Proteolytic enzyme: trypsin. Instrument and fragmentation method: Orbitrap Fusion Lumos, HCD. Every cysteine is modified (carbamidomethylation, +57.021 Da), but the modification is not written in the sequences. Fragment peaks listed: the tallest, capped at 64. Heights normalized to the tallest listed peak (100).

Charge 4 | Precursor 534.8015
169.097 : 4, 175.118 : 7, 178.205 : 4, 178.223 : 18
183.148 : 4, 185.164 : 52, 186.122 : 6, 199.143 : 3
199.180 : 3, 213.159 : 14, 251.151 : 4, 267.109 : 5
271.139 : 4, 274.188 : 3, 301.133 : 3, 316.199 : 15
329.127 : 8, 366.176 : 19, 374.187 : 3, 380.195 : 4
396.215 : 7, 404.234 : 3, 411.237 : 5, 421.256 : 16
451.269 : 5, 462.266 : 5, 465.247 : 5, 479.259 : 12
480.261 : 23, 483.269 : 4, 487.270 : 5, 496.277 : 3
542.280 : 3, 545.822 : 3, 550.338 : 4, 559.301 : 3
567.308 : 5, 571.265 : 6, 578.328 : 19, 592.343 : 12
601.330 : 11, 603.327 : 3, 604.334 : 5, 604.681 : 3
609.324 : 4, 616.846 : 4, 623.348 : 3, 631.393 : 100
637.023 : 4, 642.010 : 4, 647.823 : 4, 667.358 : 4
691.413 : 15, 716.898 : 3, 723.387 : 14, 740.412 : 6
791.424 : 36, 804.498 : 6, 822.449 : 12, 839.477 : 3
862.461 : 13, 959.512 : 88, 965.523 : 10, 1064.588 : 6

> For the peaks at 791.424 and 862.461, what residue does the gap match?
Taking the difference yields 71.037, in agreement with alanine (A), residue mass 71.037.

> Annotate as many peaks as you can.
175.12 = y1 +R, 274.19 = y2 +V, 421.26 = y3 +F, 631.39 = y5 +PL, 316.20 = y5^2, 791.42 = y6 +C, 396.22 = y6^2, 862.46 = y7 +A, 959.51 = y8 +P, 480.26 = y8^2, 601.33 = y9^2 +K(+114.04), 723.39 = y11^2 +IM, 642.01 = y15^3, 213.16 = b2 +IV, 578.33 = b5 +VEH, 691.41 = b6 +I, 804.50 = b7 +I, 404.23 = y3-NH3, 185.16 = a2, 550.34 = a5, 169.10 = internal-PA, 199.14 = internal-VV, 251.15 = internal-HI, 267.11 = internal-EH, 329.13 = internal-PAC, 366.18 = internal-VEH, 374.19 = internal-MK(+114.04), 380.20 = internal-EHI, 411.24 = internal-K(+114.04)PA, 465.25 = internal-VVEH, 479.26 = internal-VEHI, 487.27 = internal-IMK(+114.04), 571.27 = internal-K(+114.04)PAC

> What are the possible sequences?
IVVEHIIMK(+114.04)PACPLFVR (very strong)

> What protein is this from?
Transmembrane protein 33 (TMEM33, P57088), residues 213 to 229.

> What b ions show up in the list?
b2, b5, b6 and b7.

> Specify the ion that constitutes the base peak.
The ion observed at m/z 631.393 is y5. It represents the last 5 residues (PLFVR), charge 1+.

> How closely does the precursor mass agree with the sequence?
Calc. m/z 534.8010, error +1.0 ppm.